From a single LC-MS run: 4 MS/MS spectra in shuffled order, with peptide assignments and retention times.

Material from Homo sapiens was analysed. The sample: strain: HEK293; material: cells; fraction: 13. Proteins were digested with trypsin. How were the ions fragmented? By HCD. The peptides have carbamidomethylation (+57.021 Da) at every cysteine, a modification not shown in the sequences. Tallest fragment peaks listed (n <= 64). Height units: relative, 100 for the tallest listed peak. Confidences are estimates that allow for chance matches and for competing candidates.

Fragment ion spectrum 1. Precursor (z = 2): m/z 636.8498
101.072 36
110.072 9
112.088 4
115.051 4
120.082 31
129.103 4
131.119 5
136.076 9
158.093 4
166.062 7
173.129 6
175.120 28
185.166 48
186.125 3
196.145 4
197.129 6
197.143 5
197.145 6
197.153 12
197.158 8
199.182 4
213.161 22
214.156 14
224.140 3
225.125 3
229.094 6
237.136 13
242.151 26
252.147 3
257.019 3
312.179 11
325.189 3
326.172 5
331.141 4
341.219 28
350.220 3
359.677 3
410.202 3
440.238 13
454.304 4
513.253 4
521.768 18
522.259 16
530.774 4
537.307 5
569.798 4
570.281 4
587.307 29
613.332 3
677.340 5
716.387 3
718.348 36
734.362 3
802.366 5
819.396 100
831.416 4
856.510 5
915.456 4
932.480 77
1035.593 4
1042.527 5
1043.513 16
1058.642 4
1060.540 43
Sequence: VLQLTMFQHR
Match confidence: almost certain
Alternatives: none
Fragment matches:
y1 175.120
y2 312.179
y3 440.238
y4 587.307
y5 718.348
y5++ 359.677
y6 819.396
y6++ 410.202
y7 932.480
y8 1060.540
y8++ 530.774
b2 213.161
b3 341.219
b4 454.304
y1-NH3 158.093
y4-NH3 570.281
y6-NH3 802.366
y7-NH3 915.456
y8-H2O 1042.527
y8-NH3 1043.513
y8-H2O++ 521.768
y8-NH3++ 522.259
a2 185.166
internal LQ-CO 214.156
internal LQ 242.151
imm(Q) 101.072
imm(H) 110.072
imm(R-NH3) 112.088
imm(F) 120.082
Retention time: 49.4 min

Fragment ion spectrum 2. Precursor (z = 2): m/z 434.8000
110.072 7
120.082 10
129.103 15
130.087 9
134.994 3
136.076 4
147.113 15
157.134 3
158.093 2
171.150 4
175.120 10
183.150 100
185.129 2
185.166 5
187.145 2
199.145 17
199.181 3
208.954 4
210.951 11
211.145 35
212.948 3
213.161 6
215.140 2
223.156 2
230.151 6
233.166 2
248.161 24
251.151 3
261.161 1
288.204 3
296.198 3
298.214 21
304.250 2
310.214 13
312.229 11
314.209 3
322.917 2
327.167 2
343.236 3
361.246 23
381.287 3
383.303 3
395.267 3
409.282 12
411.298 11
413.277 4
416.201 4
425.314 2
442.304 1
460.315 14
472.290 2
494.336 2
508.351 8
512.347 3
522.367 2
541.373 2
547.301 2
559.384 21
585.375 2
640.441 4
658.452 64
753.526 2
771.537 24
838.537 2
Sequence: PIVVVLTK
Match confidence: almost certain
Alternatives: none
Fragment matches:
y1 147.113
y2 248.161
y3 361.246
y4 460.315
y5 559.384
y6 658.452
y7 771.537
b2 211.145
b3 310.214
b4 409.282
b5 508.351
y1-H2O 129.103
y1-NH3 130.087
y2-H2O 230.151
y3-H2O 343.236
y4-H2O 442.304
y5-H2O 541.373
y6-H2O 640.441
y7-H2O 753.526
a2 183.150
a4 381.287
internal VV-CO 171.150
internal IV-CO 185.166
internal LT-CO 187.145
internal VV 199.145
internal IV 213.161
internal LT 215.140
internal VLT-H2O 296.198
internal VVV 298.214
internal IVV 312.229
internal VLT 314.209
internal IVVV 411.298
internal VVLT 413.277
Retention time: 42.9 min

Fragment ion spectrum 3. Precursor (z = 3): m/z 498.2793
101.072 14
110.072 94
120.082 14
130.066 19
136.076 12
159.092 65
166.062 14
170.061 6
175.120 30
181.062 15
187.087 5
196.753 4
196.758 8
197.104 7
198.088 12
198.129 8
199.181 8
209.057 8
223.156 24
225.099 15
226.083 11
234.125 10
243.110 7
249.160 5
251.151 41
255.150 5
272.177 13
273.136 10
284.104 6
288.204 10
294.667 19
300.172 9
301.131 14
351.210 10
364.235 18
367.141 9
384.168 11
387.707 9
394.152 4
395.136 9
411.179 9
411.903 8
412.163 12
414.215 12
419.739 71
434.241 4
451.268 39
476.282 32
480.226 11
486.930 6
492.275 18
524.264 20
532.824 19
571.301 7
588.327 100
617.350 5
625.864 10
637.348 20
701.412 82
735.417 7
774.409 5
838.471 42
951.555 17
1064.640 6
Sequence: QNWLIHLHYIR
Match confidence: almost certain
Alternatives: none
Fragment matches:
y1 175.120
y2 288.204
y3 451.268
y4 588.327
y4++ 294.667
y5 701.412
y5++ 351.210
y6 838.471
y6++ 419.739
y7 951.555
y7++ 476.282
y8 1064.640
y8++ 532.824
y9++ 625.864
b2 243.110
y3-NH3 434.241
y4-NH3 571.301
y9-NH3++ 617.350
b2-H2O 225.099
b2-NH3 226.083
b3-H2O 411.179
b3-NH3 412.163
b4-H2O 524.264
b5-H2O 637.348
b6-H2O 774.409
b6-H2O++ 387.707
a1 101.072
p-H2O+++ 492.275
internal IH-CO 223.156
internal IH 251.151
internal WL-CO 272.177
internal NW-CO 273.136
internal WL 300.172
internal NW 301.131
internal LIH 364.235
internal NWL 414.215
imm(H) 110.072
imm(Y) 136.076
imm(W) 159.092
Retention time: 51.6 min

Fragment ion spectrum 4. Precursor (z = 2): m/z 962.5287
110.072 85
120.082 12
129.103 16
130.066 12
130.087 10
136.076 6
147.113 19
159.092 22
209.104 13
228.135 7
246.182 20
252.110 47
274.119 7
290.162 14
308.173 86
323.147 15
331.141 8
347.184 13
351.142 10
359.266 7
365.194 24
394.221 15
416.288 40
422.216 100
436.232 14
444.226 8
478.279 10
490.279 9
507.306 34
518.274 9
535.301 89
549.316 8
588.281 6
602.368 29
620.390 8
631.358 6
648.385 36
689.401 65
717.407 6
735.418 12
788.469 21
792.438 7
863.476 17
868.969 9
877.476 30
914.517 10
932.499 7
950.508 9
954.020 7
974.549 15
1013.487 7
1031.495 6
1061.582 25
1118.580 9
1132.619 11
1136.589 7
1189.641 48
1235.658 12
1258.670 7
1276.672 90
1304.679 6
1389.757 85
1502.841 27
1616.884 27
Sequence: VAHNILSGASWVSWGLVK
Match confidence: almost certain
Alternatives: none
Fragment matches:
y1 147.113
y2 246.182
y3 359.266
y4 416.288
y5 602.368
y6 689.401
y7 788.469
y8 974.549
y9 1061.582
y10 1132.619
y11 1189.641
y12 1276.672
y13 1389.757
y14 1502.841
y15 1616.884
y16++ 877.476
b3 308.173
b4 422.216
b5 535.301
b6 648.385
b7 735.418
b8 792.438
b9 863.476
b10 950.508
b11 1136.589
b12 1235.658
y1-H2O 129.103
y1-NH3 130.087
y12-H2O 1258.670
y16-NH3++ 868.969
b3-H2O 290.162
b5-NH3 518.274
b6-NH3 631.358
b7-H2O 717.407
b10-H2O 932.499
b11-H2O 1118.580
b13-H2O 1304.679
a4 394.221
a5 507.306
a6 620.390
p-NH3++ 954.020
internal AH 209.104
internal NI 228.135
internal HN 252.110
internal SW 274.119
internal AHN 323.147
internal SWG 331.141
internal HNI 365.194
internal AHNI 436.232
internal ASWV 444.226
internal HNIL 478.279
imm(H) 110.072
imm(W) 159.092
Retention time: 62.9 min